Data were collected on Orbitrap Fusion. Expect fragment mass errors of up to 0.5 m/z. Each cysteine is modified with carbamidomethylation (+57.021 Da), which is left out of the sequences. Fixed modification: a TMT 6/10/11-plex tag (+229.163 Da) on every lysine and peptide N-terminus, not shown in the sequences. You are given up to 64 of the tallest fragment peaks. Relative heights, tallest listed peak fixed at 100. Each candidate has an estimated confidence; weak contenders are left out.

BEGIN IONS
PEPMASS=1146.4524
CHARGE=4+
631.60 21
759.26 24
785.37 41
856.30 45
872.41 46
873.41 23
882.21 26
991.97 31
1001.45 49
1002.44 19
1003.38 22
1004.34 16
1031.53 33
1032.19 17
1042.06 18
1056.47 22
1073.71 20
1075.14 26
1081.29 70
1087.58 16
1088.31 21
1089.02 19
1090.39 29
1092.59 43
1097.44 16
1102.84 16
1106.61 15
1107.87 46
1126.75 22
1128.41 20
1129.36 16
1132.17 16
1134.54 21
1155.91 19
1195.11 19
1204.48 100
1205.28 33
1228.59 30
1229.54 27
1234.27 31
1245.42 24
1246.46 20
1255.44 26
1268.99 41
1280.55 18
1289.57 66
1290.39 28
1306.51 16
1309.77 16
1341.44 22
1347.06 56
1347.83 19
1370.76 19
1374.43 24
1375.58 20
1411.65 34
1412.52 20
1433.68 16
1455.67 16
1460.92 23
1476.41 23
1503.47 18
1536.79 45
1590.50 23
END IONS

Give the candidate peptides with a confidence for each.
NSEAQLEDEEEEEEDGLS[Phospho]EECEEEESESFADM[Oxidation]M[Oxidation]K
Est. probability: 85%
Other possibilities: NSEAQLEDEEEEEEDGLSEECEEEES[Phospho]ESFADM[Oxidation]M[Oxidation]K 15%

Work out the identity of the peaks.
y17²⁺ at 1204.48; y19²⁺ at 1289.57; y20²⁺ at 1347.06; b7 at 1001.45; b6 at 872.41; y5 at 856.30; y4 at 785.37; y21²⁺ at 1411.65; y14²⁺ at 991.97; y7 at 1090.39; b10 at 1374.43; b5 at 759.26; b9 at 1245.42; b6 iso1 at 873.41; b23-H3PO4²⁺ at 1460.92; b25-H3PO4²⁺ at 1590.50; y6 at 1003.38; y15²⁺ at 1056.47; b17²⁺ at 1088.31; b9 iso1 at 1246.46; b10 iso1 at 1375.58; b7 iso1 at 1002.44; b11 at 1503.47; y19-H2O²⁺ at 1280.55; y9 at 1306.51; y6 iso1 at 1004.34